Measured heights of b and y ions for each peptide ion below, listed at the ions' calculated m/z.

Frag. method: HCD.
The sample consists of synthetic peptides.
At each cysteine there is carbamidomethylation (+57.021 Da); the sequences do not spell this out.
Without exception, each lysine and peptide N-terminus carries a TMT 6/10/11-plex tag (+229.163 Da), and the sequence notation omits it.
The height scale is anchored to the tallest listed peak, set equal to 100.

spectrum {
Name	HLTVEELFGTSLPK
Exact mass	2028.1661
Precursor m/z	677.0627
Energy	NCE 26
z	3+
237.17 | 5 = y2^2
293.71 | 1 = y3^2
376.28 | 9 = y1
405.24 | 3 = b5^2
469.76 | 38 = b6^2
473.33 | 100 = y2
526.30 | 41 = b7^2
581.36 | 2 = b3
586.41 | 10 = y3
599.84 | 15 = b8^2
628.35 | 18 = b9^2
673.44 | 14 = y4
678.87 | 8 = b10^2
680.43 | 3 = b4
722.39 | 2 = b11^2
774.49 | 5 = y5
809.47 | 3 = b5
831.51 | 13 = y6
938.51 | 14 = b6
978.58 | 5 = y7
1051.60 | 15 = b7
1198.67 | 4 = b8
1255.69 | 3 = b9
}

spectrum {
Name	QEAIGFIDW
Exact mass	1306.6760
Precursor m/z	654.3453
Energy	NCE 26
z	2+
205.10 | 44 = y1
320.12 | 64 = y2
433.21 | 14 = y3
487.27 | 6 = b2
558.31 | 20 = b3
671.39 | 36 = b4
728.41 | 46 = b5
875.48 | 100 = b6
988.57 | 81 = b7
1103.59 | 83 = b8
}

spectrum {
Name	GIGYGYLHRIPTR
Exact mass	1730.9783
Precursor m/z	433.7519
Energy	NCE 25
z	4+
175.12 | 2 = y1
260.49 | 2 = y6^3
287.19 | 3 = b1
298.19 | 3 = y7^3
321.71 | 2 = y5^2
352.54 | 4 = y8^3
371.55 | 12 = y9^3
373.22 | 6 = y3
390.24 | 19 = y6^2
400.28 | 10 = b2
416.23 | 4 = b9^3
425.90 | 8 = y10^3
444.91 | 4 = y11^3
446.78 | 30 = y7^2
457.30 | 68 = b3
486.30 | 2 = y4
528.31 | 22 = y8^2
556.82 | 100 = y9^2
620.36 | 8 = b4
623.85 | 1 = b9^2
638.35 | 9 = y10^2
666.86 | 5 = y11^2
677.38 | 13 = b5
840.45 | 4 = b6
}

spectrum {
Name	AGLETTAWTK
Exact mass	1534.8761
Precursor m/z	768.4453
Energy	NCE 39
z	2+
301.21 | 61 = b1
358.23 | 73 = b2
376.28 | 96 = y1
471.31 | 64 = b3
477.32 | 100 = y2
600.36 | 85 = b4
663.40 | 67 = y3
701.40 | 41 = b5
734.44 | 45 = y4
802.45 | 57 = b6
835.49 | 30 = y5
873.49 | 70 = b7
936.54 | 33 = y6
1059.57 | 27 = b8
1065.58 | 17 = y7
1160.61 | 13 = b9
1178.66 | 12 = y8
1235.68 | 19 = y9
}

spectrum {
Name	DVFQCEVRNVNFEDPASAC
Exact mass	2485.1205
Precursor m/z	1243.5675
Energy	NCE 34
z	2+
179.05 | 15 = y1
250.09 | 4 = y2
337.12 | 4 = y3
345.20 | 31 = b1
408.15 | 1 = y4
444.27 | 15 = b2
505.21 | 13 = y5
591.33 | 10 = b3
620.23 | 1 = y6
689.34 | 4 = b9^2
719.39 | 8 = b4
738.88 | 3 = b10^2
795.90 | 9 = b11^2
869.43 | 5 = b12^2
879.42 | 4 = b5
933.95 | 12 = b13^2
991.47 | 100 = b14^2
1008.47 | 10 = b6
1039.99 | 4 = b15^2
1075.51 | 6 = b16^2
1107.53 | 4 = b7
1119.03 | 3 = b17^2
1154.55 | 3 = b18^2
1478.67 | 1 = y13
1590.79 | 1 = b11
1981.93 | 2 = b14
}

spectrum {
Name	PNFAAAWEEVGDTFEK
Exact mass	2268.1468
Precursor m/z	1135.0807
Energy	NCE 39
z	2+
327.22 | 4 = b1
376.28 | 100 = y1
441.27 | 47 = b2
505.32 | 38 = y2
588.33 | 67 = b3
652.39 | 22 = y3
659.37 | 94 = b4
730.41 | 88 = b5
753.43 | 84 = y4
801.45 | 85 = b6
868.46 | 13 = y5
925.48 | 45 = y6
987.52 | 22 = b7
1024.55 | 20 = y7
1116.57 | 25 = b8
1245.61 | 23 = b9
1282.64 | 13 = y9
1344.68 | 12 = b10
1468.72 | 11 = y10
1516.73 | 8 = b12
}

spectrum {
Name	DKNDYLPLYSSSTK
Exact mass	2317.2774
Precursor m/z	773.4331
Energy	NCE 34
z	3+
345.20 | 11 = b1
351.73 | 1 = b2^2
376.28 | 12 = y1
408.75 | 2 = b3^2
466.27 | 100 = b4^2
477.32 | 11 = y2
547.80 | 58 = b5^2
556.31 | 6 = y8^2
564.36 | 14 = y3
604.34 | 63 = b6^2
651.39 | 17 = y4
652.87 | 17 = b7^2
709.41 | 20 = b8^2
738.42 | 29 = y5
790.94 | 4 = b9^2
834.46 | 1 = b10^2
901.48 | 18 = y6
931.52 | 7 = b4
1014.57 | 4 = y7
1094.59 | 6 = b5
1111.62 | 18 = y8
1207.67 | 7 = b6
}

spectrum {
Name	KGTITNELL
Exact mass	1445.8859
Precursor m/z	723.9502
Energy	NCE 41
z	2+
132.10 | 6 = y1
245.19 | 6 = y2
429.79 | 39 = b4^2
480.32 | 53 = b5^2
537.34 | 100 = b6^2
587.43 | 14 = b1
601.86 | 37 = b7^2
644.45 | 7 = b2
658.40 | 2 = b8^2
745.50 | 17 = b3
858.58 | 9 = b4
959.63 | 4 = b5
1073.67 | 11 = b6
1202.71 | 2 = b7
}

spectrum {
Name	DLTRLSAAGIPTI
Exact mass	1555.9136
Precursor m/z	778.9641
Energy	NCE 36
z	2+
132.10 | 2 = y1
233.15 | 36 = y2
330.20 | 100 = y3
345.20 | 11 = b1
443.29 | 2 = y4
458.28 | 5 = b2
493.80 | 3 = b7^2
529.31 | 7 = b8^2
557.82 | 72 = b9^2
559.33 | 2 = b3
614.37 | 66 = b10^2
662.89 | 18 = b11^2
713.42 | 18 = b12^2
715.43 | 2 = b4
986.58 | 2 = b7
1057.62 | 3 = b8
1099.65 | 2 = y11
1114.64 | 23 = b9
1212.73 | 4 = y12
1227.73 | 31 = b10
}